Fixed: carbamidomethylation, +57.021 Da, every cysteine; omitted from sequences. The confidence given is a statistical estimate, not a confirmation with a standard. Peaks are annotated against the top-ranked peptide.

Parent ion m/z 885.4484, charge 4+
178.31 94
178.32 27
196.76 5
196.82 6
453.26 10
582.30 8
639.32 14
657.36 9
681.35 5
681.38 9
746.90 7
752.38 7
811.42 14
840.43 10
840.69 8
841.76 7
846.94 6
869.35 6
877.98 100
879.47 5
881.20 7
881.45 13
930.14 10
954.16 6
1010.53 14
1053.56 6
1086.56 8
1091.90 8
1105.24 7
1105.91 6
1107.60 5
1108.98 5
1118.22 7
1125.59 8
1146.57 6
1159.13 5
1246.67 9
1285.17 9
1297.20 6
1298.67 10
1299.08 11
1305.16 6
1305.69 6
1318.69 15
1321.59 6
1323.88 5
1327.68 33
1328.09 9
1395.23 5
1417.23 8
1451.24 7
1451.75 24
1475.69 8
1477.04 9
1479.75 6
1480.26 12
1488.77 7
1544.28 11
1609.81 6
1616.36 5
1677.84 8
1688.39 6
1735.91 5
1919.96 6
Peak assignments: 681.35 (y6), 752.38 (y7), 1146.57 (y21^2+), 1451.24 (z27^2+), 1479.75 (z28^2+), 1544.28 (z29^2+), 1118.22 (z31^3+), 453.26 (c4), 582.30 (c5), 639.32 (c6), 881.45 (c8), 746.90 (c14^2+), 811.42 (c15^2+), 846.94 (c16^2+), 1053.56 (c30^3+), 1091.90 (c31^3+), 1125.59 (c32^3+), 1919.96 (z18+1), 881.20 (precursor-17^4+), 1451.75 (z27^2+ M+1), 1480.26 (z28^2+ M+1)
Candidates, best first:
- AVHQEGNKNVGLDIEAEVPAVKDMLEAGILDTY: highly likely, 90%
Elemental formula: C154H248N40O53S | Precursor mass error: -0.5 ppm | Backbone bonds with an ion: 14 of 32 | Source protein: T-complex protein 1 subunit theta (CCT8, P50990) | Protein positions: 469-501 | Measured neutral mass: 3537.764 Da | Order not fixed by the main ion series: A1-V2, H3-Q4, N7-K8, N9-L12, D13-I14, E17-E26, G28-L30

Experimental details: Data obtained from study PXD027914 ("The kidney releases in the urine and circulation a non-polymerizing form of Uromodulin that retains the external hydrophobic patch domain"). The biological source of the sample is Homo sapiens. Experimental condition: method: Orbitrap Fusion Lumos, chymotrypsin digest, EThcD. The sample was digested using chymotrypsin. Fragmentation technique: EThcD.